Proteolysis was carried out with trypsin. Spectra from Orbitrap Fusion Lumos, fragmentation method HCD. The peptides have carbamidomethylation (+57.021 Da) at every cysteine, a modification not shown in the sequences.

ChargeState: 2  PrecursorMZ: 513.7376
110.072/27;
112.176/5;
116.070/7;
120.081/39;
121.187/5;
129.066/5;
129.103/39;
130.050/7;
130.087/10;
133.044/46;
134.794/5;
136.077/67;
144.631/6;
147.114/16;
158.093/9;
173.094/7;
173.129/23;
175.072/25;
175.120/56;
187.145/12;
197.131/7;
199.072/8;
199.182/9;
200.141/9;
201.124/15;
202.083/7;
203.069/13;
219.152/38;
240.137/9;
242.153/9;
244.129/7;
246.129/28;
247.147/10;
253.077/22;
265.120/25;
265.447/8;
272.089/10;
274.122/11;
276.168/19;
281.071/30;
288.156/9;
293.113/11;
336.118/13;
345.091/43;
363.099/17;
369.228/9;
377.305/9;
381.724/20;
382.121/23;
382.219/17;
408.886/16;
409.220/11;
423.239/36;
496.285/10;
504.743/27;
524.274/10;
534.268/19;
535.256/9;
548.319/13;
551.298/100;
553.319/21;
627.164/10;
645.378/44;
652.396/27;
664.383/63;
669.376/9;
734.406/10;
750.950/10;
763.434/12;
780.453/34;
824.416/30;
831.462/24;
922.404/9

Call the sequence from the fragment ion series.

The precursor at m/z 513.7376 with charge 2+ has a neutral mass of 1025.461 Da.

The y ladder begins at 19.018 (water plus a proton) and is read from the C-terminus:
y1 175.120: +156.102 = R
y2 276.168: +101.048 = T
y3 423.239: +147.071 = F
y4 551.298: +128.059 = Q
y5 664.383: +113.085 = L/I
y6 824.416: +160.033 = C(+57.02)
Taking the last y ion from MH+ leaves 202.05 = a mass that would fit D + S

b ladder, read from the N-terminal end, beginning with a proton (1.007):
b2 203.069: +202.062 = a mass that would fit A + M, or D + S
b3 363.099: +160.030 = C(+57.02)

Result: {202.062}CLQFTR, incomplete where a mass is shown. Any L could be I.

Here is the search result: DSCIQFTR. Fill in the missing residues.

202.062 Da is DS, whose residues add up to 202.059.
The whole peptide comes to 1025.460 Da, against 1025.461 measured.

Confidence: very strong, 99%
Matched peaks: 120.081 = F immonium, 133.044 = C(cam) immonium, 158.093 = y1-NH3, 175.072 = a2, 175.120 = y1, 203.069 = b2, 276.168 = y2, 345.091 = b3-H2O, 363.099 = b3, 423.239 = y3, 534.268 = y4-NH3, 551.298 = y4, 664.383 = y5, 824.416 = y6